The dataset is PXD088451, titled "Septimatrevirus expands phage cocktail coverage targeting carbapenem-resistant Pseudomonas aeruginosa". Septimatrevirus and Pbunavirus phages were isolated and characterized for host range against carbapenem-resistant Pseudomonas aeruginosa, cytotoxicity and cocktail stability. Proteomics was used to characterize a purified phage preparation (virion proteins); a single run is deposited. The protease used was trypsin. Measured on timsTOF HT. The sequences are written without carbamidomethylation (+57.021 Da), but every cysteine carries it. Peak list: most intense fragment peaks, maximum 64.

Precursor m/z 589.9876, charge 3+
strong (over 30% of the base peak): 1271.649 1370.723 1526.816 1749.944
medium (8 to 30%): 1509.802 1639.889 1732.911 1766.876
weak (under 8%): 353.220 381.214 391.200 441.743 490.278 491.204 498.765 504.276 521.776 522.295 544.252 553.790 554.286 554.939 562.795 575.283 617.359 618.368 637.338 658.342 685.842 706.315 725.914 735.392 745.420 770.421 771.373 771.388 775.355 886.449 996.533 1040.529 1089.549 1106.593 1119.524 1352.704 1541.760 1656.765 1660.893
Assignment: QIGVVFQNHQLLTDR
Est. probability: 99%
Matched intensity: 54%
Backbone bonds with an ion: 12 of 14
Precursor neutral mass: 1766.941 Da
Fragment annotation:
* 381.214 = b4-17
* 391.200 = y3
* 441.743 = y7^2
* 498.765 = y8^2
* 504.276 = y4
* 553.790 = y9-18^2
* 554.286 = y9-17^2
* 562.795 = y9^2
* 617.359 = y5
* 735.392 = y12^2
* 745.420 = y6
* 996.533 = y8
* 1271.649 = y10
* 1352.704 = y11-18
* 1370.723 = y11
* 1509.802 = y13-17
* 1526.816 = y13
* 1639.889 = y14